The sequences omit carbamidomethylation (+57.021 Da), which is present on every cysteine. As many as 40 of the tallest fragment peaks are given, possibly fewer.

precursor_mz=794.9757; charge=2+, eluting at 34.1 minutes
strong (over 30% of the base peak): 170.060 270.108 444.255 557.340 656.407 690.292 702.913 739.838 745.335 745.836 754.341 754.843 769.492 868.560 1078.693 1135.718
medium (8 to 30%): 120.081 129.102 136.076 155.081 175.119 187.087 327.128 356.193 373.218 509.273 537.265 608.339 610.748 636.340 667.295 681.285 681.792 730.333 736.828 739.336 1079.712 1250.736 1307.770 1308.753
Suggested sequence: LAPGDGPIVLVLAPTR
Reliability: 99%
PTMs: none
Explained intensity: 45%
Cleavages seen: 12 of 15
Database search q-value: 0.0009
Precursor neutral mass: 1587.937 Da
Peptide ends: one end was not made by the enzyme
Residues whose order the peaks leave open: L1-A2, P7-I8, P14-T15
Assignments: 175.119 y1, 270.108 internal PGD, 327.128 internal PGDG, 356.193 y3-NH3, 373.218 y3, 444.255 y4, 537.265 internal PGDGPI, 557.340 y5, 656.407 y6, 702.913 y14^2+, 769.492 y7, 868.560 y8, 1078.693 y10, 1135.718 y11, 1250.736 y12, 1307.770 y13

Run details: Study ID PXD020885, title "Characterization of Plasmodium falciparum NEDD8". Origin (species): Saccharomyces cerevisiae. Protease used: trypsin. The instrument in this experiment was Q Exactive HF; ions were fragmented by HCD.